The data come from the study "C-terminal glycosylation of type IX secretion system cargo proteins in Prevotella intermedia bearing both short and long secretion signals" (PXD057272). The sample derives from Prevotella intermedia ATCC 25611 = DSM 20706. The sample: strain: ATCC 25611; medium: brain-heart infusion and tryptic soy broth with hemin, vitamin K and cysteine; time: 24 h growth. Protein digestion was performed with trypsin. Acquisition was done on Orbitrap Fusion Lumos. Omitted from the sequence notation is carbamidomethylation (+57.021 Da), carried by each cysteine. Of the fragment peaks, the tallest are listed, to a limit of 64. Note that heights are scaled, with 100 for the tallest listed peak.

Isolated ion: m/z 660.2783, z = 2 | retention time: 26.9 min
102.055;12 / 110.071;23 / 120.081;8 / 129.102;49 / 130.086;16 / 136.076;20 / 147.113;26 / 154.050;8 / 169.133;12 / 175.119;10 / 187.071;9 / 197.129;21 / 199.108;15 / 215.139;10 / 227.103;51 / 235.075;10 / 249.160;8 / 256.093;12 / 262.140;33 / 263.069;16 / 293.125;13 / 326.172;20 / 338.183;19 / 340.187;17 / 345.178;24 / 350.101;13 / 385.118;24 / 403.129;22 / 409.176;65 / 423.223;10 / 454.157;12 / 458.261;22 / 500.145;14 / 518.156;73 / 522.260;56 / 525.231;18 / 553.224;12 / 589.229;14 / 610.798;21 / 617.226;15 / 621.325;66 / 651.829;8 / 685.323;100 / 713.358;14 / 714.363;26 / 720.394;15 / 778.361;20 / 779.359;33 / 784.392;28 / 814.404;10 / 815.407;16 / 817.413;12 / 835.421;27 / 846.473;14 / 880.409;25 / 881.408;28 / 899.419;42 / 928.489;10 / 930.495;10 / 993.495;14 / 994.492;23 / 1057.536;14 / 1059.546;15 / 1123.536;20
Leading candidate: EGSM(ox)DVYLM(ox)DK
Match confidence: 99%
Other possibilities: -
Modifications: oxidation on M4 and oxidation on M9
Bonds covered: 8 of 10
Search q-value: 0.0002
Observed mass: 1318.542 Da
Residues whose order the peaks leave open: E1-G2, S3-M4
Fragment assignments:
ion	m/z
a1	102.055
y1-H2O	129.102
y1-NH3	130.086
immonium Y	136.076
y1	147.113
b2	187.071
b3-H2O	256.093
y2	262.140
y3-CH4SO	345.178
int. SM(ox)D	350.101
b4-H2O	403.129
y3	409.176
y4-CH4SO	458.261
b5-H2O	518.156
y4	522.260
b6-H2O	617.226
y5-CH4SO	621.325
y5	685.323
y6-CH4SO	720.394
y6	784.392
y7-CH4SO	835.421
y7-H2O	881.408
y7	899.419